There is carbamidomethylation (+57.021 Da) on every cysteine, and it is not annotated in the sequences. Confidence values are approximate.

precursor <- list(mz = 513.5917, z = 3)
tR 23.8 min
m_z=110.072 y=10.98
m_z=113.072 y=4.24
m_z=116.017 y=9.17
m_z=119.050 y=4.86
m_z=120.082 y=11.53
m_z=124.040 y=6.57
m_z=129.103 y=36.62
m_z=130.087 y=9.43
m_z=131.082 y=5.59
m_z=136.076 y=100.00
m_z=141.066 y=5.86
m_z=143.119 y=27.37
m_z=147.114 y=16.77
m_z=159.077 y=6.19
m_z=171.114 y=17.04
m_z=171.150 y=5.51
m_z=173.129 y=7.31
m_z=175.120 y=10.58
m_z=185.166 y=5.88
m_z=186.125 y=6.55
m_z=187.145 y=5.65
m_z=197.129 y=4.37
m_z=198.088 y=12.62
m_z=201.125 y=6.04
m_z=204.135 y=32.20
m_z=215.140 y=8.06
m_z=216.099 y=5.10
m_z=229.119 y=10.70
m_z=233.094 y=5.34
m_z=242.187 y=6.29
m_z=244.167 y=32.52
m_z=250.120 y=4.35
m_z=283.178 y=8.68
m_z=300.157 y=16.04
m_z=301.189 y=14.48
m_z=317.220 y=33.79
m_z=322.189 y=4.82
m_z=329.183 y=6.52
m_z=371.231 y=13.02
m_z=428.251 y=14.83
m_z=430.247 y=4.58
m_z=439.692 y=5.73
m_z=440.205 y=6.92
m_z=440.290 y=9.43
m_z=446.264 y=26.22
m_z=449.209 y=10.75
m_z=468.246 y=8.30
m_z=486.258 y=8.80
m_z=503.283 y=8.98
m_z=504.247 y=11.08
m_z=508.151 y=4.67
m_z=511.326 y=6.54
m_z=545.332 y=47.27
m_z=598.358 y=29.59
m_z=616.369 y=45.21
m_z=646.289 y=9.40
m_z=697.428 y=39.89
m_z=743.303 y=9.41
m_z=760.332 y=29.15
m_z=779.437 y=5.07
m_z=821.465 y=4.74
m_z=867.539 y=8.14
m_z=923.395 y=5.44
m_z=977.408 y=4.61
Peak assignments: y1 +K at 147.114; y2 +G at 204.135; y3 +L at 317.220; y4 +E at 446.264; y5 +V at 545.332; y6 +A at 616.369; y7 +Y at 779.437; b2 +KL at 242.187; b3 +E at 371.231; b4 +N(+0.98) at 486.258; b5 +C at 646.289; b6 +N at 760.332; b7 +Y at 923.395; y1-H2O at 129.103; y1-NH3 at 130.087; y2-H2O at 186.125; y4-H2O at 428.251; y6-H2O at 598.358; b4-H2O at 468.246; b6-NH3 at 743.303; b8-NH3 at 977.408; int(AV-CO) at 143.119; int(AV) at 171.114; int(VE-CO) at 201.125; int(VE) at 229.119; int(AVE) at 300.157; Imm-Y at 136.076
Likeliest peptide: KLEN(+0.98)CNYAVELGK
How sure: 90%
Competing matches: KIEN(+0.98)CNYAVELGK, probability 10%
These differ only by I and L, which have the same mass.
Bonds covered: 11 of 12
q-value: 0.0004
Neutral mass: 1537.753 Da
Order not fixed by the main ion series: K1-L2

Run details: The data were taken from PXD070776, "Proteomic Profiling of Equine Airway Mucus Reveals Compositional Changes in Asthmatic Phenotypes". The specimen is from Equus caballus. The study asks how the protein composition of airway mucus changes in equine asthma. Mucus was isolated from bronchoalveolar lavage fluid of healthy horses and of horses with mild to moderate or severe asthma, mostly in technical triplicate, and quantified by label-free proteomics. Conditions of this sample: material: airway mucus from bronchoalveolar lavage fluid; extract: Alcian Blue precipitated mucus pellet, FASP tryptic digest. The proteins underwent trypsin digestion. Instrument and fragmentation method: Q Exactive HF, HCD.